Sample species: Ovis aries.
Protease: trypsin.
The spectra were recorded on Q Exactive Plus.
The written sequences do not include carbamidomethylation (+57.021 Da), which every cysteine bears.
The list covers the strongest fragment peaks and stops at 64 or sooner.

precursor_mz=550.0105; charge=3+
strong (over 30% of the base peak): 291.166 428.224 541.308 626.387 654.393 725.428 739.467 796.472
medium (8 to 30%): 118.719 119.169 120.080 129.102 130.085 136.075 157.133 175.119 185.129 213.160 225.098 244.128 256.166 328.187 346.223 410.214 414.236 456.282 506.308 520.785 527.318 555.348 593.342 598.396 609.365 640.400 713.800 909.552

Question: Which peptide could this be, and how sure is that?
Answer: KDVLVAIIAALLHSGK
Confidence in the match: confident
Alternatives: nothing close

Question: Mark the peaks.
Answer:
y1-H2O	129.102
y1-NH3	130.085
internal-AI-CO	157.133
internal-AI	185.129
internal-VL	213.160
internal-HS	225.098
b2	244.128
internal-IAA	256.166
y3	291.166
internal-DVL	328.187
y4-H2O	410.214
y4	428.224
b4	456.282
y5	541.308
b5	555.348
a6	598.396
b6-NH3	609.365
b6	626.387
y6	654.393
y7	725.428
b7	739.467
y8	796.472
y9	909.552

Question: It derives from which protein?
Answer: BPI fold-containing family A member 1 (JEQ12_004560, A0A836CWP6), residues 583 to 598 (other genes whose proteins hold it: 1).

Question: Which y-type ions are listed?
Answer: y3, y4, y5, y6, y7, y8 and y9.

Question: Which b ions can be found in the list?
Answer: b2, b4, b5, b6 and b7.

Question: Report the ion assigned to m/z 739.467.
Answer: Peak at m/z 739.467, assigned b7: the first 7 residues (KDVLVAI), charge 1+.